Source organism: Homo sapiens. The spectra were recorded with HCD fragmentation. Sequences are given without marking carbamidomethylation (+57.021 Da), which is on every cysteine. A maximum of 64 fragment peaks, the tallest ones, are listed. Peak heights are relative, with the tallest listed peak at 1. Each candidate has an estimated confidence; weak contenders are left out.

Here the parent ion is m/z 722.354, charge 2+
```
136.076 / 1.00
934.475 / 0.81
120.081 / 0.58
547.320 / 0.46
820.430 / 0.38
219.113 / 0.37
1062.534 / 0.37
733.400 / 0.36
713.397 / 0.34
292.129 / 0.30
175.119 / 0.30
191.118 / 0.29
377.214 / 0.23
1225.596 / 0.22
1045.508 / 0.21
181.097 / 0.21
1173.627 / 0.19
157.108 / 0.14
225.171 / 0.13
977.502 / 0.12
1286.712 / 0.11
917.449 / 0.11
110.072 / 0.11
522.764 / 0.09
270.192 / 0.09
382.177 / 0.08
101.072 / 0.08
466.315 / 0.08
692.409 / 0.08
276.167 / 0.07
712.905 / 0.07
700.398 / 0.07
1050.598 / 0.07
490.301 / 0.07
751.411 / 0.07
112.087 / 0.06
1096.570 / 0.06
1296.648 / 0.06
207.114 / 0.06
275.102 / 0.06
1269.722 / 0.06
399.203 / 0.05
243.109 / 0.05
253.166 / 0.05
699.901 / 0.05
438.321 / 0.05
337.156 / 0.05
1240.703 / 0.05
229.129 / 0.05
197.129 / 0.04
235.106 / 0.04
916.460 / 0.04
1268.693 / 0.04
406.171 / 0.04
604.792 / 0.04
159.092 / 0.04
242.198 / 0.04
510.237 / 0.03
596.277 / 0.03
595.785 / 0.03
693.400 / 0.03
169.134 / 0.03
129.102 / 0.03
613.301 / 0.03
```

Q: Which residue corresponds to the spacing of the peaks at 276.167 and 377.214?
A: gap=101.047; residue=threonine (T); residue mass=101.048

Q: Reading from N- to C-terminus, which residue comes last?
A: That is arginine (R).

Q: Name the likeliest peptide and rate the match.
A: FAYQNSWGLTTR, confident

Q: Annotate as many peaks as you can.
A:
Imm-Q: 101.072
Imm-R-NH3: 112.087
Imm-F: 120.081
Imm-Y: 136.076
y1-H2O+: 157.108
Imm-W: 159.092
y1+: 175.119
a2+: 191.118
internal AY-CO: 207.114
b2+: 219.113
internal AY: 235.106
internal QN: 243.109
y2+: 276.167
internal YQ: 292.129
y3+: 377.214
b3+: 382.177
internal YQN: 406.171
y4+: 490.301
b4+: 510.237
y9-H2O++: 522.764
y5+: 547.320
y10-NH3++: 604.792
y10++: 613.301
y6+: 733.400
y7+: 820.430
y8-H2O+: 916.460
y8-NH3+: 917.449
y8+: 934.475
y9-NH3+: 1045.508
y9+: 1062.534
y10+: 1225.596

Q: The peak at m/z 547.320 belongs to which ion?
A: Peak at m/z 547.320, assigned y5+: the last 5 residues (GLTTR), charge 1+.

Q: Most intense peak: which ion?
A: m/z 136.076 is assigned as Imm-Y, that is, the immonium ion of tyrosine.

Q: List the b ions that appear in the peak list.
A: b2, b3 and b4.